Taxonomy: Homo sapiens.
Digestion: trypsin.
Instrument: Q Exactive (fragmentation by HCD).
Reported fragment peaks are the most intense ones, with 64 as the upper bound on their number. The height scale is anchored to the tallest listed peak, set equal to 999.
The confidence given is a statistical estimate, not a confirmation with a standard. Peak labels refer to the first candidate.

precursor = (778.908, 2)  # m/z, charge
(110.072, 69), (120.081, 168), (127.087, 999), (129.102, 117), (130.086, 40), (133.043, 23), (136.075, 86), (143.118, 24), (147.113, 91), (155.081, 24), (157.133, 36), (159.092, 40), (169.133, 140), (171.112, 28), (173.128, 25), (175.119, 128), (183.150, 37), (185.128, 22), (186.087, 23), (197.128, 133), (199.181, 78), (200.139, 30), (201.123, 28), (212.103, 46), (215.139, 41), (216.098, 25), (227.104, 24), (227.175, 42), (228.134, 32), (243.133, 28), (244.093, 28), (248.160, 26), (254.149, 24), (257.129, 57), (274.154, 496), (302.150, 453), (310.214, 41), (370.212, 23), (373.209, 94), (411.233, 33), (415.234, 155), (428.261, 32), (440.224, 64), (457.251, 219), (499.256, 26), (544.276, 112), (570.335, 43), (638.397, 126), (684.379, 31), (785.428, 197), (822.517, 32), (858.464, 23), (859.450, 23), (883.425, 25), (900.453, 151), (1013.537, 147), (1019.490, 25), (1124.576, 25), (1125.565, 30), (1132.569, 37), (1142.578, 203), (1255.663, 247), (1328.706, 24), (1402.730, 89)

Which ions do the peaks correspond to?
y1 +R	175.12
y4 +PAN	457.25
y5 +L	570.34
y6 +N	684.38
y7 +T	785.43
y8 +D	900.45
y9 +L	1013.54
y10 +E	1142.58
y11 +L	1255.66
y12 +F	1402.73
b1 +(cam)-P	155.08
b2 +F	302.15
b3 +L	415.23
b4 +E	544.28
y4-17	440.22
y8-17	883.43
y10-18	1124.58
a1	127.09
a2	274.15
int AN	186.09
int NL-28	200.14
int LE-28	215.14
int TN	216.10
int NL	228.13
int LE	243.13
imm. F	120.08

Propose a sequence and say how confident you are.
(cam)-PFLELDTNLPANR - 85%

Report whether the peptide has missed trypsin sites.
Zero.

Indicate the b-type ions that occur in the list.
b1, b2, b3 and b4.